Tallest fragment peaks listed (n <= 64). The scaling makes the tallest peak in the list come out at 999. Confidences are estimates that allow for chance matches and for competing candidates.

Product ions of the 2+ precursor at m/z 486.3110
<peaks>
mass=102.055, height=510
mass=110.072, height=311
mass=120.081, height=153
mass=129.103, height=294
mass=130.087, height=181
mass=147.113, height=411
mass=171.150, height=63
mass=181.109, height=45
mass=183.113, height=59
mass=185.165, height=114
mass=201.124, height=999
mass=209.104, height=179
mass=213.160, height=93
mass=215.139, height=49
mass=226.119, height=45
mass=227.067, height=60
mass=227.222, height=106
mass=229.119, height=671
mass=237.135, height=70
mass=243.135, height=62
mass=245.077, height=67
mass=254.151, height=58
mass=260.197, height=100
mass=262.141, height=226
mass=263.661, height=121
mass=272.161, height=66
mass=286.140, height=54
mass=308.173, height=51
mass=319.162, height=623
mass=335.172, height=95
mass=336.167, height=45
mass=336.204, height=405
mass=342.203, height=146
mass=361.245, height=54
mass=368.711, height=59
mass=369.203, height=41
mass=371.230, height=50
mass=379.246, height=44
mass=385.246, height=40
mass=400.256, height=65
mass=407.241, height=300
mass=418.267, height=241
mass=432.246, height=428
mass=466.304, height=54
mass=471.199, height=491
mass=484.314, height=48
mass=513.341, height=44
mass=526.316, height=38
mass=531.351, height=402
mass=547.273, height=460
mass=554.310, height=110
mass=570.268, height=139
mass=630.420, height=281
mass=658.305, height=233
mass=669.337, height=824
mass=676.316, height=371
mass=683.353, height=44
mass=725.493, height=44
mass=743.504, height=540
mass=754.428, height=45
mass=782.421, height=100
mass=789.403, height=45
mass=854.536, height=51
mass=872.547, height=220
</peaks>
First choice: VELVIGTLK (99%)
Elemental formula: C45H82N10O13
Theoretical neutral mass: 970.6063 Da
Error: +1.2 ppm
Intensity explained: 44%
Bond coverage: 8 of 8
From protein: Tudor domain-containing protein 1 (tdrd1, A0AB32U169)
Protein positions: 630-638
Organism: Danio rerio
Neutral mass: 970.607 Da
Residues the ladder does not order: none
What each peak is:
201.124: a2
229.119: b2
743.504: y7
102.055: Imm-E
147.113: y1
531.351: y5
129.103: y1-H2O
630.420: y6
418.267: y4
872.547: y8
130.087: y1-NH3
342.203: b3
260.197: y2
272.161: IGT internal
400.256: y4-H2O
254.151: IGT-H2O internal
361.245: y3
854.536: y8-H2O
371.230: VIGT internal
725.493: y7-H2O
513.341: y5-H2O
385.246: IGTL internal
Likely co-fragmented peptide: VVHAFDIEDLGDK [z=3] - y2 262.141, y3 319.162, b3 336.204, b4 407.241, y4 432.246, y5 547.273, b5 554.310, b6 669.337, y6 676.316, b7 782.421, y7 789.403

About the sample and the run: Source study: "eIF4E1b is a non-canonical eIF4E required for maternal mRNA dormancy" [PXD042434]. Sample: Danio rerio. The study asks how the germline-specific cap-binding protein eIF4E1b stores and represses maternal mRNAs in zebrafish. Interaction partners were identified by anti-GFP immunoprecipitation with mass spectrometry from oocytes and embryos expressing GFP-tagged eIF4E1b or eIF4E1c, with wild-type lysates as bead controls. TMT proteomics of embryo stages and proteomics of mutant gonads were also performed. Protein cleavage by trypsin. How were the ions fragmented? By HCD.